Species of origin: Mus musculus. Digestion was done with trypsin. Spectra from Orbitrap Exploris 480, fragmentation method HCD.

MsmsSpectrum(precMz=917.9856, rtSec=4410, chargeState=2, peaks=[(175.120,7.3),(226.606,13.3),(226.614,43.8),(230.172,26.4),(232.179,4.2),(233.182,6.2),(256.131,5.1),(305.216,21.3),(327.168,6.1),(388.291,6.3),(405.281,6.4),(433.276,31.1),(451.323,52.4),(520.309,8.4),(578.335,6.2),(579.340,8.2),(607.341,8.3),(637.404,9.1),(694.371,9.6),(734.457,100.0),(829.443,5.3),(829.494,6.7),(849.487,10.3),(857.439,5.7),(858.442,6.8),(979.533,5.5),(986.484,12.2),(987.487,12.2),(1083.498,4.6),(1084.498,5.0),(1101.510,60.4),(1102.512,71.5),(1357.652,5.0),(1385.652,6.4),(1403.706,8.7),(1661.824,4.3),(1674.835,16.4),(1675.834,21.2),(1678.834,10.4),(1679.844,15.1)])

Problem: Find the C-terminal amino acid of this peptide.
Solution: K (lysine).

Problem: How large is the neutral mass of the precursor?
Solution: 1833.957 Da = 2 × (m/z − 1.00728).

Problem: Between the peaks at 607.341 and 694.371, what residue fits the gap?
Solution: The distance between the peaks is 87.030, which fits the residue mass of serine (S), 87.032.

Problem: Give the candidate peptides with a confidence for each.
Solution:
- [+304.2071]-QSSSYEDPWK[+304.2071], 99%

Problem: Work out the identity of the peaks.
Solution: 734.457 -> y_3, 1102.512 -> b_7 iso1, 1101.510 -> b_7, 451.323 -> y_1, 433.276 -> b_1, 305.216 -> whole tag, 987.487 -> b_6 iso1, 986.484 -> b_6, 849.487 -> y_4, 694.371 -> b_4, 637.404 -> y_2, 520.309 -> b_2, 607.341 -> b_3, 405.281 -> a_1, 857.439 -> b_5, 829.443 -> a_5, 1084.498 -> b_7-H2O iso1, 1083.498 -> b_7-H2O